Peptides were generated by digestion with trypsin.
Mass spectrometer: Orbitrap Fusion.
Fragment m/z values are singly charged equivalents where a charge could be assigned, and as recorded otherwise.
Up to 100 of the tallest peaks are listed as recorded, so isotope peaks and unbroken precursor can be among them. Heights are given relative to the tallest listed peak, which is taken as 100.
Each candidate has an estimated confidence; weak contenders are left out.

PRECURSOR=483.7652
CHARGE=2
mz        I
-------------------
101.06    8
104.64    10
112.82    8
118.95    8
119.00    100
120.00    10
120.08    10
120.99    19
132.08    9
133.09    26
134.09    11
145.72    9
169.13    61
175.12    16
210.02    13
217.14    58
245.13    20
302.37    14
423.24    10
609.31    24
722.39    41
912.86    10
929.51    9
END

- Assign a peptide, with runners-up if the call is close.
  IMLWTFR 95%

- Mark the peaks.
  a(2) = 217.14; y(5) = 722.39; y(4) = 609.31; b(2) = 245.13; y(1) = 175.12; Imm-F = 120.08; y(3) = 423.24

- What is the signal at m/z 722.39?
  Peak m/z 722.39 -> y(5): the last 5 residues (LWTFR), charge 1+.

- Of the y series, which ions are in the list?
  y1, y3, y4 and y5.

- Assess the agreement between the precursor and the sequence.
  m/z (calc) = 483.7651; error = +0.2 ppm.

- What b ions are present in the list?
  b2.